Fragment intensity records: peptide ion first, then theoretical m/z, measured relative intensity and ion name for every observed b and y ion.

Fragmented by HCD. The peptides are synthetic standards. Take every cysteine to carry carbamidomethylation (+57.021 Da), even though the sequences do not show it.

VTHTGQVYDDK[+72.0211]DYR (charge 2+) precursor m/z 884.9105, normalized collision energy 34
175.119 76 y1
338.182 100 y2
653.325 17 y4
768.352 24 y5
883.379 17 y6
1046.443 34 y7
1145.511 16 y8
1330.591 53 y10
1431.639 43 y11

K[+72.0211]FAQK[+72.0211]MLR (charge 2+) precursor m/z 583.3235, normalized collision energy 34
175.119 100 y1
288.203 54 y2
348.192 7 b2
619.360 10 y4
747.404 13 b5
747.418 13 y5
818.455 57 y6
965.524 28 y7

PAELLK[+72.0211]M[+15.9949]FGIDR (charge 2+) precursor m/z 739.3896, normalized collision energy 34
169.097 56 b2
175.119 38 y1
290.146 10 y2
298.140 100 b3
403.230 6 y3
411.224 54 b4
460.251 21 y4
477.739 5 y7++
524.308 12 b5
534.281 2 y8++
590.823 2 y9++
607.320 28 y5
724.424 8 b6
754.355 33 y6
954.471 48 y7
1067.555 40 y8
1180.639 25 y9
1309.682 21 y10
1380.719 16 y11

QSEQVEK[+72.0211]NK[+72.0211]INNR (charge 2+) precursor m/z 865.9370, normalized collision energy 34
175.119 15 y1
216.098 11 b2
289.162 12 y2
345.140 25 b3
403.205 41 y3
473.199 7 b4
515.786 1 y7++
516.289 31 y4
572.267 3 b5
701.310 2 b6
716.405 23 y5
830.448 51 y6
1015.469 1 b8
1030.564 56 y7
1159.607 100 y8
1258.675 48 y9
1386.734 20 y10
1515.776 15 y11
1602.808 5 y12

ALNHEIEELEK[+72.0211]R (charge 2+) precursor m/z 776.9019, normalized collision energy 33
175.119 52 y1
185.128 11 b2
299.171 4 b3
375.235 39 y2
436.230 20 b4
504.278 11 y3
565.273 38 b5
617.362 20 y4
627.820 46 y9++
678.357 13 b6
684.841 29 y10++
741.383 6 y11++
746.404 26 y5
807.400 8 b7
875.447 59 y6
936.442 8 b8
988.531 100 y7
1049.526 4 b9
1117.573 89 y8
1178.569 6 b10
1254.632 29 y9
1368.675 12 y10
1378.685 2 b11